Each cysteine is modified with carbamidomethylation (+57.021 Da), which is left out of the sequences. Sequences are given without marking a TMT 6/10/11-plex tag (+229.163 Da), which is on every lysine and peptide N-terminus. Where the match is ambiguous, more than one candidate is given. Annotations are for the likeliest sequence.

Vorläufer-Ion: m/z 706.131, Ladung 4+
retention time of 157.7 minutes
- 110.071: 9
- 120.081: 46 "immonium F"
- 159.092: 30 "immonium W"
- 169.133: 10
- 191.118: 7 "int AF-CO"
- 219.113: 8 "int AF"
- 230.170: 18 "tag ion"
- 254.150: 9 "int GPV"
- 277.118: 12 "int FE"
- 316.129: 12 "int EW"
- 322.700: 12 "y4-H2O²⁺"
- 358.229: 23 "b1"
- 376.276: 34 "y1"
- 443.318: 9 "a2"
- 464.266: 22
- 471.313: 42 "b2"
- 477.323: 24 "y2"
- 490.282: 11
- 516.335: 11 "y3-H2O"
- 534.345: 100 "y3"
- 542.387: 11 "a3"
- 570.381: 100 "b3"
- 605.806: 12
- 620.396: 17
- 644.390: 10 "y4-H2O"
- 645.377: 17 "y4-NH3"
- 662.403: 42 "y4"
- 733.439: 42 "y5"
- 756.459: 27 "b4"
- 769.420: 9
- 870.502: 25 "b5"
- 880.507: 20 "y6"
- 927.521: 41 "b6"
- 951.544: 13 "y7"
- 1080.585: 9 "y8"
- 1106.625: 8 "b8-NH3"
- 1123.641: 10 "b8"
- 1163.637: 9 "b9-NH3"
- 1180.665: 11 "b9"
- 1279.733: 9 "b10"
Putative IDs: {"QIVWNGPVGVFEWEAFAQGTK": 0.99}
Modified residues: only the fixed ones
Calculated monoisotopic mass: 2820.5005 Da
Intensity explained: 90%
Backbone bonds with an ion: 17 of 20
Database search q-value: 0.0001
Source protein: Phosphoglycerate kinase (PGK1, A0ABI7VS88)
Residues: 333-353
Observed mass: 2820.495 Da
Order not shown by the fragments: P7-V8, F11-W13

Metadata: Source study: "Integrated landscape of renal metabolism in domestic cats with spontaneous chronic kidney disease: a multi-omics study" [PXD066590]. Species sampled: Felis catus. Tissue bead-beaten in RIPA, spiked with beta-lactoglobulin, reduced, alkylated, acetone precipitated, trypsin/Lys-C digested, TMT 6-plex labelled, pooled, RP and SCX cleaned; nanoLC-MS/MS on Orbitrap Fusion Lumos, three injections per TMT set. Sample details: material: kidney medulla. Enzyme: trypsin. MS instrument: Orbitrap Fusion Lumos.